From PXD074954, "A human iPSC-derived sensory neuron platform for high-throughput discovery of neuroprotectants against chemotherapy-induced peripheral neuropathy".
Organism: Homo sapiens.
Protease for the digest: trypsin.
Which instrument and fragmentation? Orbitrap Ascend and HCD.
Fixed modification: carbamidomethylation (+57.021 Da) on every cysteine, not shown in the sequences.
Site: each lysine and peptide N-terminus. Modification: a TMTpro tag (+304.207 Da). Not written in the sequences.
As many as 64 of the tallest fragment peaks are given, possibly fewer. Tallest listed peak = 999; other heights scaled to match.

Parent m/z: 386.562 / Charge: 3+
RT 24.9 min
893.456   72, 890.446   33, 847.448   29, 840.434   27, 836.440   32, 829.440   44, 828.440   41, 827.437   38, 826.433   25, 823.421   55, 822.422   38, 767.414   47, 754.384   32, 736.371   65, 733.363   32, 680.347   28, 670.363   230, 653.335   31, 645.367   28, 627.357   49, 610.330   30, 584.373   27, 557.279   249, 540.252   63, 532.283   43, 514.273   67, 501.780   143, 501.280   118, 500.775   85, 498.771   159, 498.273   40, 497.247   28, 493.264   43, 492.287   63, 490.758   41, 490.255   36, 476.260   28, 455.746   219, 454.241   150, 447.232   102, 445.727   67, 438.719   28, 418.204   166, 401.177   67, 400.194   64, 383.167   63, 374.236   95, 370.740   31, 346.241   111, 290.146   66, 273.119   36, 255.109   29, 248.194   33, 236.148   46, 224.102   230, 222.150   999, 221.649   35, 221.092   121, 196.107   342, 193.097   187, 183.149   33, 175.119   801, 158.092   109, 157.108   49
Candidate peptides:
1. S[-18.0106]PIRQDR [high, 90%]
Formula: C43[13C]7H85N15[15N]2O14 | Monoisotopic mass: 1156.6637 Da | Matched intensity: 34% | Taxon: Homo sapiens
Labelled peaks:
- y1-H2O+, 157.11
- y1-NH3+, 158.09
- y1+, 175.12
- y2-NH3+, 273.12
- y2+, 290.15
- a1+, 346.24
- b4++, 370.74
- b1+, 374.24
- y3-H2O+, 400.19
- y3-NH3+, 401.18
- y3+, 418.20
- b6++, 492.29
- y4-NH3+, 557.28
- b3+, 584.37
- PIRQD internal, 610.33
- y5-NH3+, 670.36
- y6-NH3+, 767.41